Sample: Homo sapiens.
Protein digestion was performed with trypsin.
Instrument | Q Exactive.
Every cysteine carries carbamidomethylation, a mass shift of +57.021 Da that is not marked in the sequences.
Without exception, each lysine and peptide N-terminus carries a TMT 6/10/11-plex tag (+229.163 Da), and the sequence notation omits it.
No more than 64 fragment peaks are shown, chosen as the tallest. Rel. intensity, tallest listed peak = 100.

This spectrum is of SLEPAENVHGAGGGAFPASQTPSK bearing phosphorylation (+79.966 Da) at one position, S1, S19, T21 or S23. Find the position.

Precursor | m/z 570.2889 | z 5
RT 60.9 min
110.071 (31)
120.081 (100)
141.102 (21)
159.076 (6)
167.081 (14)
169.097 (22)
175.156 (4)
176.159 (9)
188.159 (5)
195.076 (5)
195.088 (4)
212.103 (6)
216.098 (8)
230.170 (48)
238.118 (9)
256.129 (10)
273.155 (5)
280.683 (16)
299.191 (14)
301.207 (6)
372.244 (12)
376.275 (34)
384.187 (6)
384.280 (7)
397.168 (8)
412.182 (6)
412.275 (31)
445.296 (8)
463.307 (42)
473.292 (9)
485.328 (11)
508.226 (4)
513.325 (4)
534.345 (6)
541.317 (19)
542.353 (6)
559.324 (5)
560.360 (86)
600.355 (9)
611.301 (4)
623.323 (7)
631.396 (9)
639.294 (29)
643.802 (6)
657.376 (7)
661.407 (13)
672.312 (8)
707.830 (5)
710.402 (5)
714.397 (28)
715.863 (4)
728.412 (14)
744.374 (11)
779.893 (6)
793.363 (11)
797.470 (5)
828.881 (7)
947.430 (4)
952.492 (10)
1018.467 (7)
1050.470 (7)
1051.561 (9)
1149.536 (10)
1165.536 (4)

Evidence: b3 at 639.294, b14^2+ at 793.363 and b8 at 1149.536. Fits S1. Does not fit S19. b3 at 639.294, y4 at 661.407 and b14^2+ at 793.363 can be matched with the modification on S1, but not with it on T21. y2 at 463.307, y3 at 560.360 and b3 at 639.294 will fit S1 but will not fit S23. The site of modification is S1; the peptide is S(+79.97)LEPAENVHGAGGGAFPASQTPSK.

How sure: firm, 99%
Annotation:
imm. H	110.071
imm. F	120.081
PA-CO internal	141.102
AS internal	159.076
PA internal	169.097
HG internal	195.088
SQ internal	216.098
whole tag	230.170
PAS-H2O internal	238.118
PAS internal	256.129
y3^2+	280.683
y1	376.275
PASQ internal	384.187
b1	397.168
PAEN internal	412.182
b2-H3PO4	412.275
y2-H2O	445.296
y2	463.307
b3-H3PO4	541.317
y3-H2O	542.353
y3	560.360
a3	611.301
b10-H3PO4^2+	623.323
b3	639.294
b9^2+	643.802
y4	661.407
b10^2+	672.312
b11^2+	707.830
b13-H3PO4^2+	715.863
b14-H3PO4^2+	744.374
b15-H3PO4^2+	779.893
b14^2+	793.363
b15^2+	828.881
b7-H3PO4	952.492
b7	1050.470
b8-H3PO4	1051.561
b8	1149.536